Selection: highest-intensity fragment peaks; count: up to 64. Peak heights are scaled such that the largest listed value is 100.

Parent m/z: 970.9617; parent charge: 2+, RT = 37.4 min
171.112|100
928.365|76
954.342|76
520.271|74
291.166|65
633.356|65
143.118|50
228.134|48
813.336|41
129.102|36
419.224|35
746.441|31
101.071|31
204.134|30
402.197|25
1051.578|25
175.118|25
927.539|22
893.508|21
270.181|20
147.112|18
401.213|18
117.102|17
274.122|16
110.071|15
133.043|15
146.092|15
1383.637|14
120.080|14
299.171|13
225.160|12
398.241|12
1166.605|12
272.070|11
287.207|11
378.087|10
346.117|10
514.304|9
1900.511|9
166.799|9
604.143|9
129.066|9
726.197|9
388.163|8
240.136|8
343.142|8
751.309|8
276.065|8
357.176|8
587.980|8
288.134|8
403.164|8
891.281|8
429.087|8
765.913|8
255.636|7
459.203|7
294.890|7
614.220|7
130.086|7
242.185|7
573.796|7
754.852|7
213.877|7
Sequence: VAVQC[Carbamidomethyl]GC[Carbamidomethyl]DGTFLLTQSGK (0.99)
Molecular formula: C81H133N23O28S2
Calculated mass: 1939.9132 Da
Error: -2.2 ppm
Species: Homo sapiens
Observed mass: 1939.909 Da
Identified fragments: 147.11 is y(1), 204.13 is y(2), 291.17 is y(3), 419.22 is y(4), 520.27 is y(5), 633.36 is y(6), 746.44 is y(7), 893.51 is y(8), 1051.58 is y(10), 1166.61 is y(11), 171.11 is b(2), 270.18 is b(3), 398.24 is b(4), 129.10 is y(1)-H2O, 130.09 is y(1)-NH3, 401.21 is y(4)-H2O, 402.20 is y(4)-NH3, 143.12 is a(2), 242.19 is a(3), 228.13 is internal-VQ, 276.07 is internal-C[Carbamidomethyl]D, 299.17 is internal-AVQ, 346.12 is internal-QC[Carbamidomethyl]G, 378.09 is internal-C[Carbamidomethyl]GC[Carbamidomethyl], 388.16 is internal-VQC[Carbamidomethyl], 459.20 is internal-AVQC[Carbamidomethyl], 101.07 is Imm-Q, 120.08 is Imm-F, 133.04 is Imm-C(cam)

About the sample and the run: Origin (species): Homo sapiens. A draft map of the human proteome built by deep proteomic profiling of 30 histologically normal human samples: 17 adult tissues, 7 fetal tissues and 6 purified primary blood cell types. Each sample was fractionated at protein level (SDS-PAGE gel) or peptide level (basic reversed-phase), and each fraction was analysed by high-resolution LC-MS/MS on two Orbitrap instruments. The fragmentation method was HCD.